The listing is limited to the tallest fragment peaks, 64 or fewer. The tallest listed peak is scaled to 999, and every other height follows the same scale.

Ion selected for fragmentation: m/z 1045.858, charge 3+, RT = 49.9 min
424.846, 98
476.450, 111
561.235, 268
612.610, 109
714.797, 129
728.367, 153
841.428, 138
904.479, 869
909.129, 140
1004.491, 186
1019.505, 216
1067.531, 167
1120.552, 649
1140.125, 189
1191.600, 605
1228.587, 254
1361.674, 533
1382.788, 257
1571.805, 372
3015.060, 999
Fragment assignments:
904.479 y8
1120.552 y10
1191.600 y11
1361.674 y13
1019.505 y9
1004.491 b9
841.428 b8
Sequence: LGEAEDLLYPGGSFDPLGLATDPEAFAELK [0.90]
Elemental formula: C143H215N31O48; Matched intensity: 50%; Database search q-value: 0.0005; Measured neutral mass: 3134.552 Da; Order taken from the database: L1-L8, P10-L17, G18-L19, P23-K30

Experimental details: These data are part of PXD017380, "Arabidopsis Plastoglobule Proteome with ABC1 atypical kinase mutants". The biological source of the sample is Arabidopsis thaliana. The digesting enzyme was trypsin. Measured on Q Exactive.